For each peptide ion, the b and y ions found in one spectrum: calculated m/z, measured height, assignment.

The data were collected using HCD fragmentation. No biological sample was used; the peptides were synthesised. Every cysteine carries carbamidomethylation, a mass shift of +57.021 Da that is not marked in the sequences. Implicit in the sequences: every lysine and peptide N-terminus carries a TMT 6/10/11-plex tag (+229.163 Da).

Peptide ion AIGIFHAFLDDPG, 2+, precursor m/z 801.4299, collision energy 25
173.092	60	y2
288.119	20	y3
414.291	10	b2
434.766	50	b6++
470.284	130	b7++
543.819	170	b8++
584.397	20	b4
600.361	130	b9++
657.874	210	b10++
663.298	30	y6
715.388	999	b11++
731.465	40	b5
763.914	50	b12++
868.524	60	b6
939.561	50	b7
1086.630	20	b8
1429.768	30	b11

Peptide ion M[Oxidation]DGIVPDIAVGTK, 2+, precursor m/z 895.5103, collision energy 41
376.276	579	y1
377.206	70	b1
477.323	270	y2
492.233	110	b2
534.345	999	y3
549.254	140	b3
633.413	460	y4
662.338	310	b4
704.450	360	y5
761.406	160	b5
817.534	400	y6
932.561	60	y7
973.486	70	b7
1029.614	799	y8
1128.683	140	y9
1157.607	10	b9
1298.788	80	y11
1413.815	30	y12

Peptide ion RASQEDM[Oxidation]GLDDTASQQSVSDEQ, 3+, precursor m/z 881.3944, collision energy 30
147.076	999	y1
276.119	244	y2
391.146	146	y3
401.224	73	b5++
458.738	219	b6++
478.178	463	y4
532.256	171	b7++
560.766	122	b8++
577.246	122	y5
617.308	292	b9++
664.278	195	y6
674.822	463	b10++
732.335	536	b11++
782.859	487	b12++
792.337	122	y7
818.378	926	b13++
861.894	487	b14++
916.469	341	b6
925.923	853	b15++
989.952	999	b16++
1033.468	950	b17++
1083.003	609	b18++
1126.519	341	b19++
1184.032	536	b20++
1248.553	487	b21++
1463.663	97	b11

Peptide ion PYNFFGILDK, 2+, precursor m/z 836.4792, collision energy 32
376.276	999	y1
490.286	140	b2
491.303	170	y2
604.329	130	b3
604.387	140	y3
717.471	60	y4
751.398	230	b4
774.492	240	y5
898.466	190	b5
921.561	220	y6
955.488	120	b6
1181.656	120	b8
1182.672	210	y8
1296.683	549	b9
1345.735	60	y9

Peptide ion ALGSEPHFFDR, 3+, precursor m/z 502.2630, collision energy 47
175.119	999	y1
290.146	100	y2
301.207	819	b1
361.174	130	y5++
414.291	460	b2
437.214	270	y3
471.313	699	b3
558.345	539	b4
584.283	529	y4
687.387	270	b5
721.342	120	y5
784.440	20	b6
818.394	40	y6

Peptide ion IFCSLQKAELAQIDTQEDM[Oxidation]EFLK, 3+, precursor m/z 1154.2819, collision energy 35
343.254	380	b1
376.276	739	y1
489.360	250	y2
490.323	130	b2
636.428	330	y3
650.353	130	b3
668.397	350	b7++
703.915	260	b8++
737.385	100	b4
765.471	180	y4
768.436	999	b9++
824.978	889	b10++
850.469	90	b5
860.497	849	b11++
912.506	130	y5
924.526	919	b12++
978.528	250	b6
981.068	340	b13++
1027.533	90	y6
1038.582	809	b14++
1089.106	180	b15++
1153.135	110	b16++
1156.576	90	y7
1217.656	130	b17++
1275.170	190	b18++
1335.786	120	b7
1385.682	110	y9
1500.709	100	y10

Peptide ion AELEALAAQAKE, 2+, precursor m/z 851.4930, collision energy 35
148.060	80	y1
301.207	340	b1
430.250	440	b2
505.318	250	y2
543.334	180	b3
576.355	270	y3
672.377	390	b4
704.414	250	y4
743.414	539	b5
775.451	350	y5
777.966	999	b11++
846.488	290	y6
856.498	350	b6
927.535	360	b7
959.572	210	y7
998.572	190	b8
1030.609	160	y8
1126.631	100	b9
1197.668	70	b10
1401.779	80	y11

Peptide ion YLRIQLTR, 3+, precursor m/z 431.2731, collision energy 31
175.119	999	y1
276.167	307	y2
315.700	77	y5++
331.713	589	b3++
388.255	77	b4++
389.251	692	y3
393.234	640	b1
393.751	51	y6++
450.293	256	y7++
452.284	589	b5++
506.318	512	b2
508.826	359	b6++
517.309	819	y4
559.350	717	b7++
630.393	615	y5
775.503	26	b4